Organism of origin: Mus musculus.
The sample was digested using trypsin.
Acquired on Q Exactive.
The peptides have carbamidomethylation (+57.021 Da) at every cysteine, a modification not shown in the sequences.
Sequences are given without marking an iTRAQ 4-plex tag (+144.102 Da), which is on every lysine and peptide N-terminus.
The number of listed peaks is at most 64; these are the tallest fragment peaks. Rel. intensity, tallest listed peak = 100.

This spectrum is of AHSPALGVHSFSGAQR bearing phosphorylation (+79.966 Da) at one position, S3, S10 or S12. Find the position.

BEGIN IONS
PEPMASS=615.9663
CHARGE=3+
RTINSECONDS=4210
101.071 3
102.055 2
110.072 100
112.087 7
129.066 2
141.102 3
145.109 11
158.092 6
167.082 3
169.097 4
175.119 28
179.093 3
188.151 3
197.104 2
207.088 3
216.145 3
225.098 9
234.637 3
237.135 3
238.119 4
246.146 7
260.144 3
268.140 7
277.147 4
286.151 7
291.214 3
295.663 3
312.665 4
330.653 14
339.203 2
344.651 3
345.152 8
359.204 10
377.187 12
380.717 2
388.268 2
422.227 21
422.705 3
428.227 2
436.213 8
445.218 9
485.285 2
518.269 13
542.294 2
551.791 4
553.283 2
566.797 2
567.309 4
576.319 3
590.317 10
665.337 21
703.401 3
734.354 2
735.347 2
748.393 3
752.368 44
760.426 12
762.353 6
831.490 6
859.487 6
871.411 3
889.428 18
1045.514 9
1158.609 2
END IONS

The site is S3, that is, AHS(ph)PALGVHSFSGAQR. Supporting ion data: y8(2+) at 445.218, y7 at 752.368 and y8 at 889.428. Fit: S3, not S10. Compatible with y6 at 665.337, y7 at 752.368 and y8 at 889.428: S3. Not compatible: S12.

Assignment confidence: confident, 99%
Peak assignments:
101.071: Q immonium
110.072: H immonium
112.087: R-17 immonium
129.066: internal-GA
141.102: internal-PA-28
145.109: tag ion
158.092: y1-17
169.097: internal-PA
175.119: y1
188.151: a1
197.104: internal-HS-28
207.088: internal-HS-18
216.145: b1
225.098: internal-HS
237.135: internal-VH
260.144: b4-98(2+)
286.151: y2-17
295.663: b5-98(2+)
339.203: internal-PALG
344.651: b5(2+)
380.717: b7-98(2+)
422.227: b3-98
436.213: y8-18(2+)
445.218: y8(2+)
518.269: y5
542.294: b10-98(2+)
590.317: b5-98
665.337: y6
703.401: b6-98
734.354: y7-18
735.347: y7-17
752.368: y7
760.426: b7-98
859.487: b8-98
871.411: y8-18
889.428: y8
1045.514: y10
1158.609: y11